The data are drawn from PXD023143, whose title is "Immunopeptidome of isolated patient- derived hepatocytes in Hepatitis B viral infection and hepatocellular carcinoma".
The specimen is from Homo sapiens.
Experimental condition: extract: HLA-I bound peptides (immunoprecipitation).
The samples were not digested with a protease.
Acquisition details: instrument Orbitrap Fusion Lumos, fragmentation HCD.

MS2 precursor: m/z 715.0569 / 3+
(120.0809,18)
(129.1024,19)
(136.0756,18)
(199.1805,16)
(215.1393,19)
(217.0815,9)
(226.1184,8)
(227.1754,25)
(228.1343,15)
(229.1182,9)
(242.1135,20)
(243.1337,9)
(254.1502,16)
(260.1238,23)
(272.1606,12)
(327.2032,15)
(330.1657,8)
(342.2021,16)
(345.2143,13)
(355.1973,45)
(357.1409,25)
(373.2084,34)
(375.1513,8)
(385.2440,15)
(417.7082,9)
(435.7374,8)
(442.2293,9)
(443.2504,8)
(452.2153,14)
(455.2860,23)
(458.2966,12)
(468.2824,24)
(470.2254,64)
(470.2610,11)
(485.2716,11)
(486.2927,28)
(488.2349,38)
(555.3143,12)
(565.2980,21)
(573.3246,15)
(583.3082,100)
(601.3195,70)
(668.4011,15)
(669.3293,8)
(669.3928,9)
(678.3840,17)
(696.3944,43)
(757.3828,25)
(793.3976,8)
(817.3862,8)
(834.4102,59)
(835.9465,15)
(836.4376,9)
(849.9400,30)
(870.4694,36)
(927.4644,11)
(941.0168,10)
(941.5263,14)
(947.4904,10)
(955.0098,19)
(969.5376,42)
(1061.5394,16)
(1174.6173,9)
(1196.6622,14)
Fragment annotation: {"834.4102": "y7", "969.5376": "b9", "870.4694": "b8", "757.3828": "b7", "120.0809": "immonium F", "342.2021": "internal-IDL", "1061.5394": "y9", "327.2032": "internal-VIN", "1196.6622": "b11", "485.2716": "b9^2", "947.4904": "y8", "1174.6173": "y10", "417.7082": "y7^2", "817.3862": "y7-NH3", "669.3293": "internal-PNNNTK", "435.7374": "b8^2"}
First choice: IRDGSIDLVINLPNNNTKF
Chance of being right: 90%
Modified residues: none | Elemental formula: C94H155N27O30 | Monoisotopic mass: 2142.1433 Da | Mass error: +2.6 ppm | Share of listed intensity explained: 23% | Measured neutral mass: 2142.149 Da